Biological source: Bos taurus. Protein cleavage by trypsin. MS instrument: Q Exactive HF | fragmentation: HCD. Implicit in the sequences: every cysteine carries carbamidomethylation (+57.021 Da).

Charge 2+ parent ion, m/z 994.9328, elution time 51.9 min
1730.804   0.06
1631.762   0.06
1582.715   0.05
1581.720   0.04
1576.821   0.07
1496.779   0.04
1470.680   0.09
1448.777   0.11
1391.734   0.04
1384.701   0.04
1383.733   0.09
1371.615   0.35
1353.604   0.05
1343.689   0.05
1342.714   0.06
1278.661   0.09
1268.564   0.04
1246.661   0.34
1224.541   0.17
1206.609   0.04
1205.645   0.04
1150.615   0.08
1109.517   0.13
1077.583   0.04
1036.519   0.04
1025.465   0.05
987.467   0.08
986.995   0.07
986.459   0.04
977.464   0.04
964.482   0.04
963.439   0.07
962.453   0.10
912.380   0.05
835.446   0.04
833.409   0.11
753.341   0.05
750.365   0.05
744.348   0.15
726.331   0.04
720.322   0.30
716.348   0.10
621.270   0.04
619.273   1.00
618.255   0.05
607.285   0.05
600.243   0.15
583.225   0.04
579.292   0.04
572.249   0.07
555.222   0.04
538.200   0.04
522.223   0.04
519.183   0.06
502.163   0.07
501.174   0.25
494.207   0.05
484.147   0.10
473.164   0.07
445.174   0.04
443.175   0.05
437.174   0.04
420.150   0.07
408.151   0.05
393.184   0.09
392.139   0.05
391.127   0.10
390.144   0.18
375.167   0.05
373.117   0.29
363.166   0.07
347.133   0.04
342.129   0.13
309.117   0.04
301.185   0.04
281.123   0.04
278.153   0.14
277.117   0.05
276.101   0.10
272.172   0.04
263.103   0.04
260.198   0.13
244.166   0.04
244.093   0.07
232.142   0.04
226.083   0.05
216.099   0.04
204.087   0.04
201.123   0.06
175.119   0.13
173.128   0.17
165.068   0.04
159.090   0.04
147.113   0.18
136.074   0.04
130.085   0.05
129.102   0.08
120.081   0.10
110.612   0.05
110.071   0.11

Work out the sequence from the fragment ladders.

In neutral form, the 2+ precursor at m/z 994.9328 has a mass of 1987.851 Da.

Reading from the C-terminal end, the y series starts at water plus a proton (19.018):
y1 147.113: +128.095 = K
y2 278.153: +131.040 = M
y3 393.184: +115.031 = D
y4 522.223: +129.039 = E
y5 619.273: +97.050 = P
y6 720.322: +101.049 = T
y7 833.409: +113.087 = L/I
y8 962.453: +129.044 = E
y9 1109.517: +147.064 = F
y10 1224.541: +115.024 = D
y11 1371.615: +147.074 = F
y12 1470.680: +99.065 = V
Mass difference, last y ion to MH+: 518.18 = unidentified residues

The b ladder begins at 1.007 (a proton) and is read from the N-terminus:
b2 244.093: +243.086 = possibly D + Q, or E + N, or G + W
b3 391.127: +147.034 = M(+15.99)
b4 519.183: +128.056 = Q
b5 618.255: +99.072 = V

Sequence with mass gaps: [gap 243.086]M[Oxidation]QVFDFELTPEDMK. Mass does not tell L from I, so L stands for either.

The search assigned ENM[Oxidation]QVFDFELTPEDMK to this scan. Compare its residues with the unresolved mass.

EN accounts for the 243.086 gap (calc. 243.086).
Its calculated mass is 1987.854 Da, and the precursor gives 1987.851.

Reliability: 99%
Labelled peaks:
147.113 y(1)
278.153 y(2)
393.184 y(3)
522.223 y(4)
619.273 y(5)
720.322 y(6)
833.409 y(7)
962.453 y(8)
1109.517 y(9)
1224.541 y(10)
1371.615 y(11)
1470.680 y(12)
244.093 b(2)
391.127 b(3)
519.183 b(4)
618.255 b(5)
129.102 y(1)-H2O
130.085 y(1)-NH3
375.167 y(3)-H2O
1353.604 y(11)-H2O
1581.720 y(13)-NH3
226.083 b(2)-H2O
373.117 b(3)-H2O
501.174 b(4)-H2O
502.163 b(4)-NH3
600.243 b(5)-H2O
216.099 a(2)
263.103 internal-FD
276.101 internal-M[Oxidation]Q
277.117 internal-FE
342.129 internal-PED
390.144 internal-NM[Oxidation]Q
443.175 internal-TPED
120.081 immonium F
1582.715 y(13)-NH3 isotope
Probable second peptide in the scan: FSQMLHPIFEEASNVIK, charge 2, m/z 995.50; its peaks: y(2) 260.198, b(3) 363.166, b(4) 494.207, b(6) 744.348, y(11) 1246.661, y(12) 1383.733